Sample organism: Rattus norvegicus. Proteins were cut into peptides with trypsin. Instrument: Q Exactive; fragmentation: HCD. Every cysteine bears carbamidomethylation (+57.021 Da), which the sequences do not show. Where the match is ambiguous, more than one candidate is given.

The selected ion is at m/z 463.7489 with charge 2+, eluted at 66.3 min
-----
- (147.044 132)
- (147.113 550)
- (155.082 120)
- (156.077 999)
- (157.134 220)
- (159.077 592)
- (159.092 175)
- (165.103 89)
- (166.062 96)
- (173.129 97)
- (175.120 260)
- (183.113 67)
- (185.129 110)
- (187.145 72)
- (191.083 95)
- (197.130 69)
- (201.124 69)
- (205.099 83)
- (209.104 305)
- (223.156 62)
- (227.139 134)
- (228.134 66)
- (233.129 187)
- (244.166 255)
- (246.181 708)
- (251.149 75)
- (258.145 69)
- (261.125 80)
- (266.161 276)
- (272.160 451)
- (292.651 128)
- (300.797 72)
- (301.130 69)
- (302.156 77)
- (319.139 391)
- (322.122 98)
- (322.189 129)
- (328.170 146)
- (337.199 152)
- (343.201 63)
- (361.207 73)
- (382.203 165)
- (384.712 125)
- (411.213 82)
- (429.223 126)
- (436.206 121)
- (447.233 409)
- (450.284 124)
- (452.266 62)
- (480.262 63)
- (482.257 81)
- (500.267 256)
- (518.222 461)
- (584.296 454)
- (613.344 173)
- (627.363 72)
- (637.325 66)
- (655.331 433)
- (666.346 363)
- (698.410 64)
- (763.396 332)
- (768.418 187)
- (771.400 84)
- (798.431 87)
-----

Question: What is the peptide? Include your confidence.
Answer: SALAHKYH
How sure: very likely, 90%
Alternatives: none in contention

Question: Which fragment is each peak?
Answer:
* 156.077 = y1
* 159.077 = b2
* 244.166 = a3
* 272.160 = b3
* 292.651 = y4^2
* 301.130 = y2-H2O
* 319.139 = y2
* 322.189 = internal LAH
* 328.170 = y5^2
* 337.199 = internal AHK
* 343.201 = b4
* 384.712 = y6^2
* 429.223 = y3-H2O
* 447.233 = y3
* 450.284 = internal LAHK
* 452.266 = a5
* 480.262 = b5
* 584.296 = y4
* 655.331 = y5
* 768.418 = y6

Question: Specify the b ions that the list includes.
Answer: b2, b3, b4 and b5.

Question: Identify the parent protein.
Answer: Hemoglobin subunit beta-2 (P11517), residues 140 to 147; it is shared, with other genes numbering 4.

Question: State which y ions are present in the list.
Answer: y1, y2, y3, y4, y5 and y6.

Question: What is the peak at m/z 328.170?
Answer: That's y5^2 at m/z 328.170, in other words the last 5 residues (AHKYH), charge 2+.